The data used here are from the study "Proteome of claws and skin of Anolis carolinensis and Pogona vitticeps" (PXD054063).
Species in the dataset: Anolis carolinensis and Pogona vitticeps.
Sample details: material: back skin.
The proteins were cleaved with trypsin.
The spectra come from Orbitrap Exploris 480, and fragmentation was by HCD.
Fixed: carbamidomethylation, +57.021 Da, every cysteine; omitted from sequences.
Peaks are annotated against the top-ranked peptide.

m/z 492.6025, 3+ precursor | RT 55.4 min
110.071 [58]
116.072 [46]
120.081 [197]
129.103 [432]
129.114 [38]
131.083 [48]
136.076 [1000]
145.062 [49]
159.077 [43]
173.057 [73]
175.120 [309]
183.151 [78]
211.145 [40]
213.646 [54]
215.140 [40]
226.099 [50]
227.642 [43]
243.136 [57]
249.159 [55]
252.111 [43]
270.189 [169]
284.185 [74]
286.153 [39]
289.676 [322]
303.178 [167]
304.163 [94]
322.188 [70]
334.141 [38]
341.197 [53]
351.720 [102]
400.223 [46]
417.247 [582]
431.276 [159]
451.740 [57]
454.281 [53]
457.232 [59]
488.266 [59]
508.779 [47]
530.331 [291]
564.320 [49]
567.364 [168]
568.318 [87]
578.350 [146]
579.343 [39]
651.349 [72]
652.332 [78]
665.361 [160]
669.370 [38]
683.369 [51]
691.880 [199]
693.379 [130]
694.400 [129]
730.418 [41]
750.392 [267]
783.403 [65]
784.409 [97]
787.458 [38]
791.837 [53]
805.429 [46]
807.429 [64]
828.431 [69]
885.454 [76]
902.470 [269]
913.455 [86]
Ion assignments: 129.114 immonium R; 136.076 immonium Y; 145.062 a2; 173.057 b2; 175.120 y1; 286.153 y2-H2O; 304.163 y2; 400.223 y3-NH3; 417.247 y3; 530.331 y4; 568.318 b6; 651.349 b12^2; 652.332 b7-NH3; 783.403 b8
Best match: DGGKPITNYILER
P(correct): 99%
Protein: Titin (TTN, A0ABM5EUM0) | Location: 19112-19124 | Protein's organism: Pogona vitticeps | Measured neutral mass: 1474.786 Da | Order not fixed by the main ion series: D1-G2, G3-I6, T7-N8